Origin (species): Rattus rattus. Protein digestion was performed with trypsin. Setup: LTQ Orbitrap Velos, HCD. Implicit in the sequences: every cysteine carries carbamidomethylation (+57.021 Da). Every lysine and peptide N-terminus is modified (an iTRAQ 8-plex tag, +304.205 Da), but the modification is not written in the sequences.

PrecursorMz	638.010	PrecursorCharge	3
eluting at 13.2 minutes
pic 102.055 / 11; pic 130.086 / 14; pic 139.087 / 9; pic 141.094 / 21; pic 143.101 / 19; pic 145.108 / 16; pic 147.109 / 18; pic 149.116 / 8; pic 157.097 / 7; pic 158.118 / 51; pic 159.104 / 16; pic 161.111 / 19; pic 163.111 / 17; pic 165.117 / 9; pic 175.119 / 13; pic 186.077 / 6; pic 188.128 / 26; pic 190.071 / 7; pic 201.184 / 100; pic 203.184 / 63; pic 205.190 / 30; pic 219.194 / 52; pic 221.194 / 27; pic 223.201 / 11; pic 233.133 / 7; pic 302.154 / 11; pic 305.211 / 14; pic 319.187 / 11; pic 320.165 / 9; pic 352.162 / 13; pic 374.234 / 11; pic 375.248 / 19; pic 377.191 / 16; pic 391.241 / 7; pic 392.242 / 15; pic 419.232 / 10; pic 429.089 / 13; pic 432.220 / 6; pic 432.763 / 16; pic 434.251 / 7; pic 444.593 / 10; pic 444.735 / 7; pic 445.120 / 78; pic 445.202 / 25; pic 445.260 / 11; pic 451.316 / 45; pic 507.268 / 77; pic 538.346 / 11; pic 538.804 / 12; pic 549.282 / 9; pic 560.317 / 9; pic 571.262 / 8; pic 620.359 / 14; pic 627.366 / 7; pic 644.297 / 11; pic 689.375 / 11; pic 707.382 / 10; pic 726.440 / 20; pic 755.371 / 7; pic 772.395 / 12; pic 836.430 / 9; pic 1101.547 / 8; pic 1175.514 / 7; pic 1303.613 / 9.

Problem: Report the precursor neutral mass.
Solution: 1911.008 Da [(m/z − 1.00728) × 3].

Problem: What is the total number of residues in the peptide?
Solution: Its length is 11 residues.

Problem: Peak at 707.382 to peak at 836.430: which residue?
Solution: For a gap of 129.048, the match is glutamate (E), with residue mass 129.043.

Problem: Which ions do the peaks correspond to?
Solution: 102.055 is immonium E | 305.211 is intact tag | 392.242 is b1 | 432.763 is y4^2 | 451.316 is y1 | 507.268 is b2 | 538.804 is y6^2 | 620.359 is b3 | 689.375 is b4-H2O | 707.382 is b4 | 836.430 is b5

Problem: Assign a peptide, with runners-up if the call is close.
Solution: SDISEPDREQK
Estimated confidence: 99%

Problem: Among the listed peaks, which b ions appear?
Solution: b1, b2, b3, b4 and b5.

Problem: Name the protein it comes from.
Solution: THO complex subunit 2 (Thoc2, A0A0G2K8V3, Rattus norvegicus), residues 1398 to 1408.

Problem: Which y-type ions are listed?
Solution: y1, y4 and y6.